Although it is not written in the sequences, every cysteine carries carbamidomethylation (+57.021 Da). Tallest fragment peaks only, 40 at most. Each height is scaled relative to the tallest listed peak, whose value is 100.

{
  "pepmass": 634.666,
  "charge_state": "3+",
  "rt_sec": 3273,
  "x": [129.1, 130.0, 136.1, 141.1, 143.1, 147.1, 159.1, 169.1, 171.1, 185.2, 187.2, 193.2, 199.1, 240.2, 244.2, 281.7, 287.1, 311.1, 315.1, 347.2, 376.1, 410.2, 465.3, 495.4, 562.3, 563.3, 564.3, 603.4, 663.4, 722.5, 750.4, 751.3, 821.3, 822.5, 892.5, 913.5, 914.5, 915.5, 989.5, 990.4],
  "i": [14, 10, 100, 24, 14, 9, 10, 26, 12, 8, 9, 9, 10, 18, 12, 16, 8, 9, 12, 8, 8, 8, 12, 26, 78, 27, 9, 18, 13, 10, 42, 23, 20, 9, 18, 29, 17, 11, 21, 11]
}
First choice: KVIVYFYPAASTPGCTK - 99%
Modified residues: only the fixed ones
Formula: C89H136N20O24S
Monoisotopic mass: 1900.9757 Da
Matched intensity: 67%
Taxon: Mycolicibacterium smegmatis
Order not shown by the fragments: K1-I3, V4-Y5, F6-Y7, A10-S11, G14-T16
Peak labels:
m/z 129.1: y1-H2O
m/z 136.1: imm Y
m/z 147.1: y1
m/z 171.1: b3(2+)
m/z 281.7: y5(2+)
m/z 465.3: y4
m/z 495.4: y10(2+)
m/z 562.3: y5
m/z 563.3: y5 iso1
m/z 603.4: b5
m/z 663.4: y6
m/z 722.5: a6
m/z 750.4: y7 or b6
m/z 821.3: y8
m/z 822.5: y8 iso1
m/z 892.5: y9
m/z 913.5: b7
m/z 914.5: b7 iso1
m/z 989.5: y10
m/z 990.4: y10 iso1

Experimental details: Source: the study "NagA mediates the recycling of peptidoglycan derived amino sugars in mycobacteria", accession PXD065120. The analysed material came from Mycolicibacterium smegmatis. Sample conditions: material: whole cells; medium: Middlebrook 7H9; time: mid-exponential phase (OD600 0.8); genotype: nagA deletion mutant. Digestion: trypsin. Recorded on Orbitrap Fusion. Fragments were measured at unit resolution, so match them within 0.5 m/z.